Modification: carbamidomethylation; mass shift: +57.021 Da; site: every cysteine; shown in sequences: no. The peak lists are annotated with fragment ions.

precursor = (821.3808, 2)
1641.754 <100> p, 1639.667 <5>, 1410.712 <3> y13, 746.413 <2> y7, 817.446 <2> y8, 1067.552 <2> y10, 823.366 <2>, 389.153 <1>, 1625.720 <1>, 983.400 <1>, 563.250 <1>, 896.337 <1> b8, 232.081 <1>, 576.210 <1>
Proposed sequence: ACLDDSYASGEGLKR (fairly high, 90%)
Mods: only the fixed ones
Elemental formula: C67H108N20O26S
Calculated mass: 1640.7464 Da
Share of listed intensity explained: 88%
Protein match: IQ motif and SEC7 domain-containing protein 1 (Iqsec1, Q8R0S2)
Neutral mass: 1640.747 Da

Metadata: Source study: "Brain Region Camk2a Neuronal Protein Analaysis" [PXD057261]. The sample comes from Mus musculus. Sample details: extract: BONCAT-labelled protein enrichment (DBCO beads). Proteins were cut into peptides with trypsin. The instrument used was timsTOF Pro.